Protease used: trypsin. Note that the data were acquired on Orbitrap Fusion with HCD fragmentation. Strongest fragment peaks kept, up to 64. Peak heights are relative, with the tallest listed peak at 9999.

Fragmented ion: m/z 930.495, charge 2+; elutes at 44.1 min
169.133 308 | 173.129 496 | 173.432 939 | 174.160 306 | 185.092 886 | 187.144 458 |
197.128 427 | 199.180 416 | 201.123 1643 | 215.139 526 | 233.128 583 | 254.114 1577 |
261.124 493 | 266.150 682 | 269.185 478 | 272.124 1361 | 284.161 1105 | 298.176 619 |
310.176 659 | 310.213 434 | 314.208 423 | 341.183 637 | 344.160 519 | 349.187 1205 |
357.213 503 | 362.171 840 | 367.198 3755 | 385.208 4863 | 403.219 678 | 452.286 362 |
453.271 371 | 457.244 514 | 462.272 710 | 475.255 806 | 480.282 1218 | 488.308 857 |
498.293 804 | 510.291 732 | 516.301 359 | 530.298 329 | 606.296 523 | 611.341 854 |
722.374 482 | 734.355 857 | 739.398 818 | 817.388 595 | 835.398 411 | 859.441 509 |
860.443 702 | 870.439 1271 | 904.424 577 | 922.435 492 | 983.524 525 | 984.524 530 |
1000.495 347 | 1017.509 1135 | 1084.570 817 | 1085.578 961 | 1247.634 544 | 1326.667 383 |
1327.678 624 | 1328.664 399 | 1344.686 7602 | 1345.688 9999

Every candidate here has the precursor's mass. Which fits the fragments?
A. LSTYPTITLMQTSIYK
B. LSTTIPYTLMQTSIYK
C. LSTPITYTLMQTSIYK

LSTTIPYTLMQTSIYK, labeled B.

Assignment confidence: very strong, 99%
Identified fragments: 310.176 -> y2 | 510.291 -> y4 | 611.341 -> y5 | 739.398 -> y6 | 870.439 -> y7 | 983.524 -> y8 | 1084.570 -> y9 | 1247.634 -> y10 | 1344.686 -> y11 | 201.123 -> b2 | 403.219 -> b4 | 516.301 -> b5 | 722.374 -> y6-NH3 | 1326.667 -> y11-H2O | 284.161 -> b3-H2O | 385.208 -> b4-H2O | 498.293 -> b5-H2O | 173.129 -> a2 | 488.308 -> a5 | 344.160 -> int(PYT-H2O) | 362.171 -> int(PYT) | 475.255 -> int(TIPY) | 606.296 -> int(PYTLM) | 734.355 -> int(PYTLMQ) | 984.524 -> y8 isotope | 1085.578 -> y9 isotope | 1345.688 -> y11 isotope